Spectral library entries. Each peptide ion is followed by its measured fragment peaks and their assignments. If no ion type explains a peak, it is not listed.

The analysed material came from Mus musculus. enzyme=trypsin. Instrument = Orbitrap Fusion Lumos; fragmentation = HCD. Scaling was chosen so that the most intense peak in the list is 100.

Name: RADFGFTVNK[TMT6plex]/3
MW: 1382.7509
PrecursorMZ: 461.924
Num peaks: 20
120.0808 52 Imm-F
211.1191 3 b2-NH3
228.1454 4 b2
230.1702 30 whole tag
326.1460 10 b3-NH3
343.1726 34 b3
376.2759 29 y1
473.2922 16 y2-NH3
490.2412 13 b4
490.3189 100 y2
519.2676 11 a5
530.2360 5 b5-NH3
547.2625 70 b5
589.3870 20 y3
666.3358 53 a6
690.4346 4 y4
694.3305 28 b6
767.3830 26 a7
777.3674 30 b7-H2O
795.3780 11 b7
How sure: very strong

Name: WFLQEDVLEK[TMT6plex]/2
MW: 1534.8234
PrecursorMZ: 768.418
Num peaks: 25
120.0807 10 Imm-F
159.0917 19 Imm-W
230.1702 34 whole tag
242.1499 18 LQ internal
258.1085 7 QE internal
306.1602 77 a2
334.1552 46 b2
344.1453 5 EDV internal
355.1251 7 QED-H2O internal
373.1355 9 QED internal
376.2759 69 y1
447.2393 10 b3
486.2198 7 LQED internal
487.3080 8 y2-H2O
505.3185 73 y2
536.2983 5 y7-H2O++
618.4025 100 y3
717.4709 56 y4
832.4973 57 y5
943.5290 12 y6-H2O
961.5396 64 y6
1071.5873 9 y7-H2O
1072.5721 23 y7-NH3
1089.5978 30 y7
1202.6814 28 y8
How sure: very strong

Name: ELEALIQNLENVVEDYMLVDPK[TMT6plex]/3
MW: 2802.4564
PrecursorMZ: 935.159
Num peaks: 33
136.0757 9 Imm-Y
201.0871 3 EA internal
215.1392 3 a2
225.1233 3 b2-H2O
230.1702 8 whole tag
243.1339 4 b2
245.0767 2 ED internal
314.1711 4 LEA internal
344.1454 4 VED internal
354.1663 4 b3-H2O
356.1931 2 IQN internal
357.1773 2 NLE internal
372.1768 3 b3
376.2759 12 y1
425.2033 7 b4-H2O
427.2554 2 LEAL internal
443.2141 6 b4
473.3287 100 y2
528.3033 3 a5
538.2874 4 b5-H2O
556.2979 8 b5
588.3557 13 y3
669.3817 3 b6
687.4239 7 y4
800.5079 6 y5
811.4305 2 y19+++
911.4832 3 b8
931.5477 3 y6
1024.5660 3 b9
1153.6071 2 b10
1267.6514 3 b11
1349.6984 2 b12-NH3
1366.7183 3 b12
How sure: very strong

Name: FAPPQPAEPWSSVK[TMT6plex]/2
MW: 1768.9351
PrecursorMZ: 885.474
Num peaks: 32
120.0807 4 Imm-F
169.0971 5 AP internal
195.1128 3 PP internal
198.1237 3 PQ-CO internal
219.1127 3 b2
226.1186 17 PQ internal
230.1701 8 whole tag
256.1443 4 PW-CO internal
284.1394 5 PW internal
298.1398 13 PAE internal
323.1714 32 PPQ internal
376.2758 21 y1
475.3443 9 y2
491.2612 6 PPQPA internal
523.2512 4 PQPAE internal
562.3763 14 y3
615.3403 7 y9++
620.3036 13 PPQPAE internal
649.4083 24 y4
670.3641 10 y10-H2O++
776.4219 43 y12++
835.4873 9 y5
914.5289 5 y6-H2O
932.5397 100 y6
1043.5714 7 y7-H2O
1061.5814 11 y7
1132.6193 9 y8
1211.6598 4 y9-H2O
1229.6714 68 y9
1340.7041 5 y10-NH3
1357.7302 3 y10
1454.7834 7 y11
How sure: very strong